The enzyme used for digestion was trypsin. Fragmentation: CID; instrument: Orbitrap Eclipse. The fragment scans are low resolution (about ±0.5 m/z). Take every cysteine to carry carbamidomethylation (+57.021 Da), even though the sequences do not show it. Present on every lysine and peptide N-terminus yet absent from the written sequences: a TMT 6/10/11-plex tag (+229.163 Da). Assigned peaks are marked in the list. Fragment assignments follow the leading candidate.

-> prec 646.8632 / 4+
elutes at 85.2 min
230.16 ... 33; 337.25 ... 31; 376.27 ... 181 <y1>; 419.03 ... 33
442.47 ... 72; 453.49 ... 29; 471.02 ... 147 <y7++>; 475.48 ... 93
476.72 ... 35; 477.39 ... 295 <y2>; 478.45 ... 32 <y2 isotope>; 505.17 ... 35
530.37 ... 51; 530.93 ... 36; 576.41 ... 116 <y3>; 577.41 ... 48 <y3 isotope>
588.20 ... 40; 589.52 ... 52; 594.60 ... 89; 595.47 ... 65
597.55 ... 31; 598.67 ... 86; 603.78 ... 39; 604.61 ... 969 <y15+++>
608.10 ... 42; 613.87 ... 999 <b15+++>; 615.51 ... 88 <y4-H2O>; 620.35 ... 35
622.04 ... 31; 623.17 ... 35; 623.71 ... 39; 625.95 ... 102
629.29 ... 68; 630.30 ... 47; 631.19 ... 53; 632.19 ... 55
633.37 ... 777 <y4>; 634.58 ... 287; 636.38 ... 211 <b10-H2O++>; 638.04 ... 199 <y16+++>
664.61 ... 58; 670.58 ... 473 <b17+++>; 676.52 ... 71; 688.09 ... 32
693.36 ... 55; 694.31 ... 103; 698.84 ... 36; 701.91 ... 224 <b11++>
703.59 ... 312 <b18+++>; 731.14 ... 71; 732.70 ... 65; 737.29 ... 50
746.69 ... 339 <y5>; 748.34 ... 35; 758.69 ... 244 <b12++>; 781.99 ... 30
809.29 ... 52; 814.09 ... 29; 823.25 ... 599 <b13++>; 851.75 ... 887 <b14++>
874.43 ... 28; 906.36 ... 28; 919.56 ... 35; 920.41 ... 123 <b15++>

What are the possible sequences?
RTGETGVEETILEGHLGVTK
How sure: 99%